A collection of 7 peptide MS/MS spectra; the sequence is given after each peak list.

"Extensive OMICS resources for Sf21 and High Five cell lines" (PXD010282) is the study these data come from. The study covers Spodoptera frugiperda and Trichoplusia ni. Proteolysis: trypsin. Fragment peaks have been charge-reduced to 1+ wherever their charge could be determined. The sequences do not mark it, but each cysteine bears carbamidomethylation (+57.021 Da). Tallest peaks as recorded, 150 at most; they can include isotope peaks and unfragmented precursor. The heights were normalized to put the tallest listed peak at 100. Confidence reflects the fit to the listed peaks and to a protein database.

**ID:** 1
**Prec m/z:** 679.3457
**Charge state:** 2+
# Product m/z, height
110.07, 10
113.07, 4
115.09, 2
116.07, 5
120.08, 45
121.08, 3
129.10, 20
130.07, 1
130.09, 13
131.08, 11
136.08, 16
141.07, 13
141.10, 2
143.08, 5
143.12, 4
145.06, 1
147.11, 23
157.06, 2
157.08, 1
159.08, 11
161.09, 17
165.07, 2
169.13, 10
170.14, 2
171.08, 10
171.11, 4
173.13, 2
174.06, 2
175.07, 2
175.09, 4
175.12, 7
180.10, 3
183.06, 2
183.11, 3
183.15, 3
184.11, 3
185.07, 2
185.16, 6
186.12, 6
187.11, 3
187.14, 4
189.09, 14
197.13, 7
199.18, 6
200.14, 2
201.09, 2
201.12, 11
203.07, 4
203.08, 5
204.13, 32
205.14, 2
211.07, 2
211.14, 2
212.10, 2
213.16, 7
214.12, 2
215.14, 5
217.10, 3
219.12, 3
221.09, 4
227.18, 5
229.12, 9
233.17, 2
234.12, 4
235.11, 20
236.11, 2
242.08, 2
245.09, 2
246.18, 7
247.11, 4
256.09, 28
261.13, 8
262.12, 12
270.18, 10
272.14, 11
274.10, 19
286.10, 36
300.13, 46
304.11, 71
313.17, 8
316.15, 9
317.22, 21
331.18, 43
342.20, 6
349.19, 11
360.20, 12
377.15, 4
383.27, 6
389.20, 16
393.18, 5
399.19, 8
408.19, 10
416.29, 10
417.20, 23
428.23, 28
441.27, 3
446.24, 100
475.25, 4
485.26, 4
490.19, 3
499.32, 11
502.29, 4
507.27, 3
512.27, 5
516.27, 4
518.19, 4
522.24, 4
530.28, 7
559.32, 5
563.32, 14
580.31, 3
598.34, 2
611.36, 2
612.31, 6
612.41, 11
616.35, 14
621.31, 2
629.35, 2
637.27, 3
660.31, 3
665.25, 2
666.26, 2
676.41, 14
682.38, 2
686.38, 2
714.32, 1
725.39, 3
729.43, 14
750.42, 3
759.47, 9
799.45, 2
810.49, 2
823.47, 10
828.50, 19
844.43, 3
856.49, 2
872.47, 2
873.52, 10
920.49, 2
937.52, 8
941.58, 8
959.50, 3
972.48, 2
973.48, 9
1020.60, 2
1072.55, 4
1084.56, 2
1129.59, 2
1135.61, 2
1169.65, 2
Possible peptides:
- ASDFNFIM[Oxidation]VLGK (firm, 99%)
Calculated monoisotopic mass: 1356.6748 Da
Stretches of unproven order: A1-S2
Labelled peaks: 147.11 y(1)+; 204.13 y(2)+; 317.22 y(3)+; 416.29 y(4)+; 563.32 y(5)+; 676.41 y(6)+; 823.47 y(7)+; 937.52 y(8)+; 159.08 b(2)+; 274.10 b(3)+; 129.10 y(1)-H2O+; 130.09 y(1)-NH3+; 186.12 y(2)-H2O+; 187.11 y(2)-NH3+; 499.32 y(5)-CH4SO+; 612.41 y(6)-CH4SO+; 759.47 y(7)-CH4SO+; 873.52 y(8)-CH4SO+; 920.49 y(8)-NH3+; 141.07 b(2)-H2O+; 256.09 b(3)-H2O+; 518.19 b(5)-NH3+; 665.25 b(6)-NH3+; 131.08 a(2)+; 270.18 int VLG; 360.20 int IM[Oxidation]V; 377.15 int DFN; 507.27 int FIM[Oxidation]V; 522.24 int NFIM[Oxidation]; 120.08 imm. F; 121.08 imm. F isotope; 205.14 y(2)+ isotope

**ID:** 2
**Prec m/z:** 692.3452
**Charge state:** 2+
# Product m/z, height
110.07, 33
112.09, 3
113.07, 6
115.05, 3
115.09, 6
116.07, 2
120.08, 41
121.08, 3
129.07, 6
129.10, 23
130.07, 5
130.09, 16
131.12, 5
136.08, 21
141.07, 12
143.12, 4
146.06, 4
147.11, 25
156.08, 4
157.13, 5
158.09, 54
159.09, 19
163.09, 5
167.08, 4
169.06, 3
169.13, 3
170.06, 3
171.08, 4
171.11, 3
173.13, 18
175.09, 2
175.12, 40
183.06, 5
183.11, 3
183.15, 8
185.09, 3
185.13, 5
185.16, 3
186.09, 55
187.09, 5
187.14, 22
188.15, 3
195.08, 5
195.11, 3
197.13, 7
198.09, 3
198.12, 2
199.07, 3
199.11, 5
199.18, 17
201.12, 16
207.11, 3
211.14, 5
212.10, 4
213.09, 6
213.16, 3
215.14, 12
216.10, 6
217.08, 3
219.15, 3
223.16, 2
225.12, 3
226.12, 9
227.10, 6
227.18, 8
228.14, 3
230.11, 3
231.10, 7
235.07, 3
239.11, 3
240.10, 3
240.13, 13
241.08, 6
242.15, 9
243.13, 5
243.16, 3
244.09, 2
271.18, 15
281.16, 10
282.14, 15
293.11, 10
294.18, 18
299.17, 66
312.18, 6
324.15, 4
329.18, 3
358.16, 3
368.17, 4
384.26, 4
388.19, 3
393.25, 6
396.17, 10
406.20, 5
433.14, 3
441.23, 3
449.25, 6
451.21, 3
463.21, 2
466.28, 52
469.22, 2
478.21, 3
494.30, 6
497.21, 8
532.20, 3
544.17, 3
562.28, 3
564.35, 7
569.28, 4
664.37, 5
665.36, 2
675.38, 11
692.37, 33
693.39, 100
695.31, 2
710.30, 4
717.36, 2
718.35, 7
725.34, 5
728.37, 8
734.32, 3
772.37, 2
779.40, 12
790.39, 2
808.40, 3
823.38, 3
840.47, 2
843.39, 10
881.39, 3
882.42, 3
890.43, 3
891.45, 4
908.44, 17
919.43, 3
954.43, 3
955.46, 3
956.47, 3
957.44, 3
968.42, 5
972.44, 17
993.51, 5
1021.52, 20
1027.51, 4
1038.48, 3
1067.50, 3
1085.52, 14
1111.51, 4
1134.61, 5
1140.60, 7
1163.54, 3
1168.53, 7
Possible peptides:
- NALLEDSM[Oxidation]TVFK (firm, 99%)
Calculated monoisotopic mass: 1382.6752 Da
Stretches of unproven order: N1-A2, S7-M8
Labelled peaks: 147.11 y(1)+; 294.18 y(2)+; 393.25 y(3)+; 494.30 y(4)+; 728.37 y(6)+; 843.39 y(7)+; 972.44 y(8)+; 1085.52 y(9)+; 186.09 b(2)+; 299.17 b(3)+; 129.10 y(1)-H2O+; 130.09 y(1)-NH3+; 779.40 y(7)-CH4SO+; 908.44 y(8)-CH4SO+; 954.43 y(8)-H2O+; 478.21 y(8)-NH3++; 1021.52 y(9)-CH4SO+; 1067.50 y(9)-H2O+; 1134.61 y(10)-CH4SO+; 169.06 b(2)-NH3+; 281.16 b(3)-H2O+; 282.14 b(3)-NH3+; 158.09 a(2)+; 271.18 a(3)+; 358.16 int LED; 120.08 imm. F; 121.08 imm. F isotope; 187.09 b(2)+ isotope

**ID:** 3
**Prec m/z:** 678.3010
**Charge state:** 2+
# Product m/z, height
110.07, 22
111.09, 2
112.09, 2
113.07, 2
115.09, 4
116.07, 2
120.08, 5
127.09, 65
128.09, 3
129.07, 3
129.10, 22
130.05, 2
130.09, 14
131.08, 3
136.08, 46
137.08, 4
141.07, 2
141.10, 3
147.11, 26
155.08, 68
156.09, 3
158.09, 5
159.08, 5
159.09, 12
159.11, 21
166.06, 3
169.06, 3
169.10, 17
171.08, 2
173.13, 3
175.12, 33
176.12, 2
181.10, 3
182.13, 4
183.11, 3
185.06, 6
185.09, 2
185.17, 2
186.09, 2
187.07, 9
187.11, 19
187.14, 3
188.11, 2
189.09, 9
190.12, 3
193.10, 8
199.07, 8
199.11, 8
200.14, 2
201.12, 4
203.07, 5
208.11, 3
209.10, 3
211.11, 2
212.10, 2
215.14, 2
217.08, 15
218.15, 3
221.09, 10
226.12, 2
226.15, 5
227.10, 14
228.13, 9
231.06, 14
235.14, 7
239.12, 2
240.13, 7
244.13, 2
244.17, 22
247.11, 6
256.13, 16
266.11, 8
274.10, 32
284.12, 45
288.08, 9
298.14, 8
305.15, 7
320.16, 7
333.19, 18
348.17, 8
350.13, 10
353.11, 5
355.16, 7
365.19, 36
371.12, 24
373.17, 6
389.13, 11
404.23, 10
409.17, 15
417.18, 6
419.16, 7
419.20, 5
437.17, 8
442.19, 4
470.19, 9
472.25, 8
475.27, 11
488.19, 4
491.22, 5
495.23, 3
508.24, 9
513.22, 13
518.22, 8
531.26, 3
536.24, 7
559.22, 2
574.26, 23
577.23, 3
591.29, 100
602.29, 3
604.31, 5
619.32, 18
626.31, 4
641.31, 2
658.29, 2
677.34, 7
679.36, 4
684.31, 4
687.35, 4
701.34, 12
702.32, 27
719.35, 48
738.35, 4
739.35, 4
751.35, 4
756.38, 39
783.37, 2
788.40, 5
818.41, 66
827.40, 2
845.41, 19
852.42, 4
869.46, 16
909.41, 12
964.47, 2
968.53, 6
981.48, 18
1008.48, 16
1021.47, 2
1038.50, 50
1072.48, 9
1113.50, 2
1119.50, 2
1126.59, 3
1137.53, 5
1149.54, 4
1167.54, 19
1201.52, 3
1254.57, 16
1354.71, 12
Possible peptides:
- GPEYGTM[Oxidation]EAAWK (firm, 99%)
Calculated monoisotopic mass: 1354.5864 Da
Stretches of unproven order: G1-P2, G5-T6
Labelled peaks: 147.11 y(1)+; 333.19 y(2)+; 404.23 y(3)+; 475.27 y(4)+; 604.31 y(5)+; 751.35 y(6)+; 909.41 y(8)+; 1072.48 y(9)+; 1201.52 y(10)+; 155.08 b(2)+; 284.12 b(3)+; 129.10 y(1)-H2O+; 130.09 y(1)-NH3+; 687.35 y(6)-CH4SO+; 788.40 y(7)-CH4SO+; 845.41 y(8)-CH4SO+; 1008.48 y(9)-CH4SO+; 1137.53 y(10)-CH4SO+; 266.11 b(3)-H2O+; 127.09 a(2)+; 256.13 a(3)+; 350.13 int EYG; 136.08 imm. Y; 159.09 imm. W; 128.09 a(2)+ isotope; 137.08 imm. Y isotope; 156.09 b(2)+ isotope

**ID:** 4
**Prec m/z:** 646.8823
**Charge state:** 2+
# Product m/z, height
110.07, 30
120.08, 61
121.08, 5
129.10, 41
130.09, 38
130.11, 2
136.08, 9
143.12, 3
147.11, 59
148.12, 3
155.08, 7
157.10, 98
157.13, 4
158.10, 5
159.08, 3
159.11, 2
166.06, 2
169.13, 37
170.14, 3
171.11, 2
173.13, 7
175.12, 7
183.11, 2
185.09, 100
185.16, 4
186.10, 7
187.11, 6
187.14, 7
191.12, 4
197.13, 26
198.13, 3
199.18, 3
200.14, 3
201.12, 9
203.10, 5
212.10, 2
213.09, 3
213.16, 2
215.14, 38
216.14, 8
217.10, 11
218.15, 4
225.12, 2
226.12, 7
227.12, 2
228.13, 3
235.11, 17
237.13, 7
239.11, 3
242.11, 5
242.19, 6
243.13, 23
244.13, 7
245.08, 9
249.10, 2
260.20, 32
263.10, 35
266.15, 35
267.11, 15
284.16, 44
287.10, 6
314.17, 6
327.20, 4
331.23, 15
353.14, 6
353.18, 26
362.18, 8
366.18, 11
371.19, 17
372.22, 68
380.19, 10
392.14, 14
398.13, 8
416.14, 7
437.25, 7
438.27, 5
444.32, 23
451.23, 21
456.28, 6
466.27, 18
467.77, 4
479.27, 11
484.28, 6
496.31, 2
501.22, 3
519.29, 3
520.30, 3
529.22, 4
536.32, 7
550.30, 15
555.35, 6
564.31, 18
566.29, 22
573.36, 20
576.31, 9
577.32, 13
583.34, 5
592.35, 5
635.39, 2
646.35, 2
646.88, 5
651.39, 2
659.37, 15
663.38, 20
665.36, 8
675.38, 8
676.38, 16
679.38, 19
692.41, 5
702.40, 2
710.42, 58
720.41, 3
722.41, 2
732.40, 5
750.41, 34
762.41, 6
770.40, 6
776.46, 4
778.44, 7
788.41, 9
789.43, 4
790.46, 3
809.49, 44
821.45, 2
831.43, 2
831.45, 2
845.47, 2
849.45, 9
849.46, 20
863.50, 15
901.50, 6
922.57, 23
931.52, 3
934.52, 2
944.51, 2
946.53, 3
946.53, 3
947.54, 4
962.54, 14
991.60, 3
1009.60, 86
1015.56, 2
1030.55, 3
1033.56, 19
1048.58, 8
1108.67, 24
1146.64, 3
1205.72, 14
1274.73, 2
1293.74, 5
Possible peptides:
- SPVSLVHELALK (firm, 99%)
Calculated monoisotopic mass: 1291.7500 Da
Stretches of unproven order: none
Labelled peaks: 147.11 y(1)+; 260.20 y(2)+; 331.23 y(3)+; 444.32 y(4)+; 573.36 y(5)+; 710.42 y(6)+; 809.49 y(7)+; 922.57 y(8)+; 1009.60 y(9)+; 1108.67 y(10)+; 1205.72 y(11)+; 185.09 b(2)+; 284.16 b(3)+; 371.19 b(4)+; 484.28 b(5)+; 583.34 b(6)+; 720.41 b(7)+; 849.45 b(8)+; 1033.56 b(10)+; 129.10 y(1)-H2O+; 130.09 y(1)-NH3+; 242.19 y(2)-H2O+; 555.35 y(5)-H2O+; 692.41 y(6)-H2O+; 991.60 y(9)-H2O+; 266.15 b(3)-H2O+; 353.18 b(4)-H2O+; 466.27 b(5)-H2O+; 702.40 b(7)-H2O+; 831.43 b(8)-H2O+; 1015.56 b(10)-H2O+; 157.10 a(2)+; 456.28 a(5)+; 821.45 a(8)+; 646.88 prec++; 159.11 int VS-CO; 169.13 int PV-CO; 173.13 int SL-CO; 183.11 int SL-H2O; 185.16 int LV-CO; 187.11 int VS; 197.13 int PV; 201.12 int SL; 213.16 int LV; 215.14 int EL-CO; 225.12 int EL-H2O; 237.13 int VH; 239.11 int HE-CO; 243.13 int EL; 249.10 int HE-H2O; 267.11 int HE; 314.17 int ELA; 362.18 int HEL-H2O; 366.18 int VHE; 380.19 int HEL; 437.25 int SLVH; 451.23 int HELA; 110.07 imm. H; 130.11 y(1)-H2O+ isotope; 148.12 y(1)+ isotope; 158.10 a(2)+ isotope; 170.14 int PV-CO isotope; 186.10 b(2)+ isotope; 198.13 int PV isotope; 216.14 int EL-CO isotope; 244.13 int EL isotope

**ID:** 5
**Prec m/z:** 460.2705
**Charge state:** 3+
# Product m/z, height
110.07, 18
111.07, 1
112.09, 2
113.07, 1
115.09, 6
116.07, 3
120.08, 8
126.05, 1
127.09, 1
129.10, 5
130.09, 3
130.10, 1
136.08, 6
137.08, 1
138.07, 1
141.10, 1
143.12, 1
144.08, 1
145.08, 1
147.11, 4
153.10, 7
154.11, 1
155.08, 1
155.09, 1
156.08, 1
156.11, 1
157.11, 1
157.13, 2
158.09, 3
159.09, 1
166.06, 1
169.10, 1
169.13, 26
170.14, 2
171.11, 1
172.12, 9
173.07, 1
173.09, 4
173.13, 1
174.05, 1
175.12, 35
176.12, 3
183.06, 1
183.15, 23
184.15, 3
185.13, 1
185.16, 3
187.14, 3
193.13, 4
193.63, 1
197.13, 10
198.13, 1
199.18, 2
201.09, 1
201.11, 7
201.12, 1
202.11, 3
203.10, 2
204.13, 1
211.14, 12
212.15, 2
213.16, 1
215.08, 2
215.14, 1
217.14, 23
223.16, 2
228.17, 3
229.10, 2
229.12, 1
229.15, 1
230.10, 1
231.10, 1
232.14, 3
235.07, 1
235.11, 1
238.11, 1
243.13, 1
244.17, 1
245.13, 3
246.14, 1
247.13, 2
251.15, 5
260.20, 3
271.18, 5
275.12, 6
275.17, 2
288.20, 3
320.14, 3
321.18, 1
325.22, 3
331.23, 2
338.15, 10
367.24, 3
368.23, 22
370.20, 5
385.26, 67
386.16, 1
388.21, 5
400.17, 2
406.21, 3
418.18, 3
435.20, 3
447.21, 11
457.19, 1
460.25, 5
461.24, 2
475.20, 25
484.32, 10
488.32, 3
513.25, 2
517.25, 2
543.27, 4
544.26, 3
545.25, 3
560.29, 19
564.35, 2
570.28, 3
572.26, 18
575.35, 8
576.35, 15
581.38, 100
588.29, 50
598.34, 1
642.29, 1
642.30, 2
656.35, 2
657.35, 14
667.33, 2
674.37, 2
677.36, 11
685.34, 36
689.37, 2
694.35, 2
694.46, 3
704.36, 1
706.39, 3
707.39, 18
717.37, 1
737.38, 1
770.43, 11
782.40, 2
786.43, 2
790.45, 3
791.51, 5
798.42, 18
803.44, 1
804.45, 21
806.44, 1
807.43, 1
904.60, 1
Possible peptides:
- AEHHLPLPVPLR (firm, 99%)
Calculated monoisotopic mass: 1377.7881 Da
Stretches of unproven order: A1-E2
Labelled peaks: 175.12 y(1)+; 288.20 y(2)+; 385.26 y(3)+; 193.13 y(3)++; 484.32 y(4)+; 581.38 y(5)+; 694.46 y(6)+; 791.51 y(7)+; 904.60 y(8)+; 201.09 b(2)+; 338.15 b(3)+; 475.20 b(4)+; 238.11 b(4)++; 588.29 b(5)+; 685.34 b(6)+; 798.42 b(7)+; 157.11 y(1)-H2O+; 158.09 y(1)-NH3+; 271.18 y(2)-NH3+; 367.24 y(3)-H2O+; 368.23 y(3)-NH3+; 564.35 y(5)-NH3+; 320.14 b(3)-H2O+; 457.19 b(4)-H2O+; 229.10 b(4)-H2O++; 570.28 b(5)-H2O+; 667.33 b(6)-H2O+; 173.09 a(2)+; 447.21 a(4)+; 560.29 a(5)+; 657.35 a(6)+; 770.43 a(7)+; 169.13 int PV-CO; 183.15 int LP-CO; 197.13 int PV; 211.14 int LP; 223.16 int HL-CO; 247.13 int HH-CO; 251.15 int HL; 275.12 int HH; 388.21 int HHL; 517.25 int EHHL; 110.07 imm. H; 112.09 imm. R-NH3; 111.07 imm. H isotope; 170.14 int PV-CO isotope; 176.12 y(1)+ isotope; 184.15 int LP-CO isotope; 193.63 y(3)++ isotope; 198.13 int PV isotope; 212.15 int LP isotope

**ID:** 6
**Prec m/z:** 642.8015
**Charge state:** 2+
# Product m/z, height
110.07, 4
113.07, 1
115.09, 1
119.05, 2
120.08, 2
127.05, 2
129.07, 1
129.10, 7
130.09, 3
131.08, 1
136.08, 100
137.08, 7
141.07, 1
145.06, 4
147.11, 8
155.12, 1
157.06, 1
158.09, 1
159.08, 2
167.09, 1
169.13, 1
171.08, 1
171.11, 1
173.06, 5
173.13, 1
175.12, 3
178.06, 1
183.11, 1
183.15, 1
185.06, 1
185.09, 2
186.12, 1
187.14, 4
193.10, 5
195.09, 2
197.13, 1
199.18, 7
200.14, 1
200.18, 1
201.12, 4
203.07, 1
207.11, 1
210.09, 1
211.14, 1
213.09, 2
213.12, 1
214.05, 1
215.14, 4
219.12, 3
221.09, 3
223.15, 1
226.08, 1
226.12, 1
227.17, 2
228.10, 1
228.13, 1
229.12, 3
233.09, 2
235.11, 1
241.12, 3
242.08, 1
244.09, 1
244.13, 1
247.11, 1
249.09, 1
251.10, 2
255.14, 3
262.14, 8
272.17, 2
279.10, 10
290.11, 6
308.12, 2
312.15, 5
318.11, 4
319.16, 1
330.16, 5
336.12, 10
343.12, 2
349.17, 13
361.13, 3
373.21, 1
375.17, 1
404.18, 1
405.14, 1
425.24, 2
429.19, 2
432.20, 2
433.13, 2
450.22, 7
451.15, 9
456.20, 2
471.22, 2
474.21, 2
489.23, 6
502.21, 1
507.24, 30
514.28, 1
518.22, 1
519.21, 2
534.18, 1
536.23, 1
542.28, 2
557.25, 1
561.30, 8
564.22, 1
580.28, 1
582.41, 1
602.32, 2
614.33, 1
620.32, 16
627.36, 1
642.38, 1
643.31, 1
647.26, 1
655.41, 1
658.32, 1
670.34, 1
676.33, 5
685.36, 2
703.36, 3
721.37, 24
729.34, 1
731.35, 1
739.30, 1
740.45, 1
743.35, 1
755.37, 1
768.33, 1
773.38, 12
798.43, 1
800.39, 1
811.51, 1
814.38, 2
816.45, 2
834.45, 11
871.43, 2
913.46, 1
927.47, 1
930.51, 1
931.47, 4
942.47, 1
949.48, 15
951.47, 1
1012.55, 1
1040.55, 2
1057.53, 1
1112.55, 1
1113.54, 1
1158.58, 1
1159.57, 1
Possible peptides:
- DGYDLTIGTSDK (firm, 99%)
Calculated monoisotopic mass: 1283.5881 Da
Stretches of unproven order: D1-G2
Labelled peaks: 147.11 y(1)+; 262.14 y(2)+; 349.17 y(3)+; 450.22 y(4)+; 507.24 y(5)+; 620.32 y(6)+; 721.37 y(7)+; 834.45 y(8)+; 949.48 y(9)+; 1112.55 y(10)+; 173.06 b(2)+; 336.12 b(3)+; 451.15 b(4)+; 564.22 b(5)+; 129.10 y(1)-H2O+; 130.09 y(1)-NH3+; 244.13 y(2)-H2O+; 432.20 y(4)-H2O+; 489.23 y(5)-H2O+; 602.32 y(6)-H2O+; 703.36 y(7)-H2O+; 816.45 y(8)-H2O+; 931.47 y(9)-H2O+; 318.11 b(3)-H2O+; 433.13 b(4)-H2O+; 647.26 b(6)-H2O+; 145.06 a(2)+; 308.12 a(3)+; 536.23 a(5)+; 131.08 int GT-CO; 141.07 int GT-H2O; 159.08 int GT; 171.11 int IG; 185.06 int SD-H2O; 187.14 int LT-CO; 193.10 int GY-CO; 197.13 int LT-H2O; 201.12 int DL-CO; 203.07 int SD; 215.14 int LT; 221.09 int GY; 229.12 int DL; 251.10 int YD-CO; 279.10 int YD; 312.15 int DLT-H2O; 330.16 int DLT; 361.13 int GTSD; 136.08 imm. Y; 137.08 imm. Y isotope

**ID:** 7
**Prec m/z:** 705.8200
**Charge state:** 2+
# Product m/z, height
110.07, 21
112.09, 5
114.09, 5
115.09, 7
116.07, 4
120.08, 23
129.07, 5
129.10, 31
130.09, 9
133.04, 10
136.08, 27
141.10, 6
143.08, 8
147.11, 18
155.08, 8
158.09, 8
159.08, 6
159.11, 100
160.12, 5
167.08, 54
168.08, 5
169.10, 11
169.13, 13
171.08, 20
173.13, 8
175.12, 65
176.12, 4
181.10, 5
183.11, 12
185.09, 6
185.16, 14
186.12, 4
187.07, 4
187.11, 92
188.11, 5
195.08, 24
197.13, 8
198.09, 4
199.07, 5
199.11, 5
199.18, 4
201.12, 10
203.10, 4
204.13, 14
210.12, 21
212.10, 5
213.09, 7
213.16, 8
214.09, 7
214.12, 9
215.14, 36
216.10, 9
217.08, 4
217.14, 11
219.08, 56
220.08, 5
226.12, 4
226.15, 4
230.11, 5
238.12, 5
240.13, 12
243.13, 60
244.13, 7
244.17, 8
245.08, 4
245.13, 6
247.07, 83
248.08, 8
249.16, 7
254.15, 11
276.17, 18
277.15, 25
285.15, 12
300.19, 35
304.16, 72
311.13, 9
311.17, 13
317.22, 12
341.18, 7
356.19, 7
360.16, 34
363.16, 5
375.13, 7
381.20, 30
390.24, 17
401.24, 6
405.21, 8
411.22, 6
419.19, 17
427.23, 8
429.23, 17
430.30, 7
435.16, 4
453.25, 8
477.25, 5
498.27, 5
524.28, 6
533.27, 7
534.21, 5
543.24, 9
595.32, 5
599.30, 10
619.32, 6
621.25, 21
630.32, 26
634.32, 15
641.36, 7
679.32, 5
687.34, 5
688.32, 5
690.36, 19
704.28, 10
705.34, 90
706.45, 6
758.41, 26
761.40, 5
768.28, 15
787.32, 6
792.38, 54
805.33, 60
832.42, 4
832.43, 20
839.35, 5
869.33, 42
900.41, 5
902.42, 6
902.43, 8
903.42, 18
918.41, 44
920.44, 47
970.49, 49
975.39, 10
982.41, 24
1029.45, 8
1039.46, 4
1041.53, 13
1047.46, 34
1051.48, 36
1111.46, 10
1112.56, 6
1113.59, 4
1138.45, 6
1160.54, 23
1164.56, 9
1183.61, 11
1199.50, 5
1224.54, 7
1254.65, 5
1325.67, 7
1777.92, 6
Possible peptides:
- DMLMQSATQETR (firm, 99%)
Calculated monoisotopic mass: 1409.6279 Da
Stretches of unproven order: D1-M2, S6-A7
Labelled peaks: 175.12 y(1)+; 276.17 y(2)+; 405.21 y(3)+; 533.27 y(4)+; 634.32 y(5)+; 792.38 y(7)+; 920.44 y(8)+; 1051.48 y(9)+; 1164.56 y(10)+; 247.07 b(2)+; 360.16 b(3)+; 158.09 y(1)-NH3+; 687.34 y(6)-H2O+; 688.32 y(6)-NH3+; 902.43 y(8)-H2O+; 903.42 y(8)-NH3+; 219.08 a(2)+; 112.09 imm. R-NH3; 176.12 y(1)+ isotope; 220.08 a(2)+ isotope; 248.08 b(2)+ isotope